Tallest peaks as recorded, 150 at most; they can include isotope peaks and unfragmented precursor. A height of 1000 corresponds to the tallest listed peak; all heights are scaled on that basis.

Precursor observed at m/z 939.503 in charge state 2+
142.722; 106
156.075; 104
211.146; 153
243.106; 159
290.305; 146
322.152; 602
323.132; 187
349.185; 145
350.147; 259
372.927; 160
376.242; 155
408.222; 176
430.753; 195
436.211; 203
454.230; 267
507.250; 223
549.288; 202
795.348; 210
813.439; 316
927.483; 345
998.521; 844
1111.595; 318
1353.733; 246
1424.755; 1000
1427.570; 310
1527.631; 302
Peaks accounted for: 1424.76 is y14 | 998.52 is y10 | 927.48 is y9 | 1111.60 is y11 | 813.44 is y8 | 454.23 is b5 | 1353.73 is y13 | 507.25 is b6-H2O | 436.21 is b5-H2O | 323.13 is b4-H2O | 243.11 is y2 | 156.08 is y1
Proposed sequence: EGPGLAELLANVASSILSH - 90%
Formula: C82H136N22O28 | Theoretical neutral mass: 1876.9894 Da | Matched intensity: 57% | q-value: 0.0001 | Protein: Vacuolar protein sorting-associated protein 51 homolog (VPS51, Q9UID3) | Location: 438-456 | Protein's organism: Homo sapiens | Measured neutral mass: 1876.991 Da | Specificity: one end was not made by the enzyme

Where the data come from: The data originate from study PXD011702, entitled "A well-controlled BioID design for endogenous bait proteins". Organism(s): Homo sapiens. The proteins were cleaved with trypsin. MS used: Q Exactive. Fragments with a clear isotope pattern were recalculated as singly charged ions.